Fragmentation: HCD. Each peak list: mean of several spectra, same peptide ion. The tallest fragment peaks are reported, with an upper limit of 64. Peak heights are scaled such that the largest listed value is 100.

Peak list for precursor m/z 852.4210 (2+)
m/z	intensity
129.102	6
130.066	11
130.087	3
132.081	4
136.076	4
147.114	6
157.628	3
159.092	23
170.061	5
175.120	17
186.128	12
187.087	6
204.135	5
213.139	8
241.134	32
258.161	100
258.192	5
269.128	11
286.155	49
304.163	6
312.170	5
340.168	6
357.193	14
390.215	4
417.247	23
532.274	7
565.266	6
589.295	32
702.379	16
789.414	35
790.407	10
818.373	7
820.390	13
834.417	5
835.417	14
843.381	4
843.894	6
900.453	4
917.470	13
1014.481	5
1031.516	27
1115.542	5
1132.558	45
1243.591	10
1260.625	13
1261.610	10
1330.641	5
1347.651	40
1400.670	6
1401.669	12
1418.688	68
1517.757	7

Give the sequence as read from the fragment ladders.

Precursor: m/z 852.4210; charge: 2+; neutral mass: 1702.827 Da.

y ions in order from the C-terminus, measured from water plus a proton (19.018):
y1 175.120: +156.102 = R
y2 304.163: +129.043 = E
y3 417.247: +113.084 = L/I
y4 532.274: +115.027 = D
y5 589.295: +57.021 = G
y6 702.379: +113.084 = L/I
y7 789.414: +87.035 = S
y8 917.470: +128.056 = Q
y9 1031.516: +114.046 = N
y10 1132.558: +101.042 = T
y11 1260.625: +128.067 = Q
y12 1347.651: +87.026 = S
y13 1418.688: +71.037 = A
y14 1517.757: +99.069 = V
Mass difference, last y ion to MH+: 186.08 = W

b series, N-terminal end first, starting from the mass of a proton (1.007):
b2 286.155: +285.148 = a gap that could be E + R, or V + W
b3 357.193: +71.038 = A
b 1115.542: +758.349 = a gap (residues unknown)
b 1400.670: +285.128 = a gap that could be E + R, or V + W
MH+ - H2O - last b ion: 285.15 = a gap that could be E + R, or V + W

Sequence matched: WVASQTNQSLGDLER (theoretical mass 1702.827 Da). These steps cannot tell L from I.

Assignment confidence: very high
Peak labels: 159.092 is imm(W) | 175.120 is y1 | 258.161 is a2 | 286.155 is b2 | 304.163 is y2 | 357.193 is b3 | 417.247 is y3 | 532.274 is y4 | 589.295 is y5 | 702.379 is y6 | 789.414 is y7 | 790.407 is y7 iso1 | 917.470 is y8 | 1014.481 is y9-17 | 1031.516 is y9 | 1115.542 is b10 | 1132.558 is y10 | 1243.591 is y11-17 | 1260.625 is y11 | 1261.610 is y11 iso1 | 1347.651 is y12 | 1400.670 is b13 | 1401.669 is y13-17 | 1418.688 is y13 | 1517.757 is y14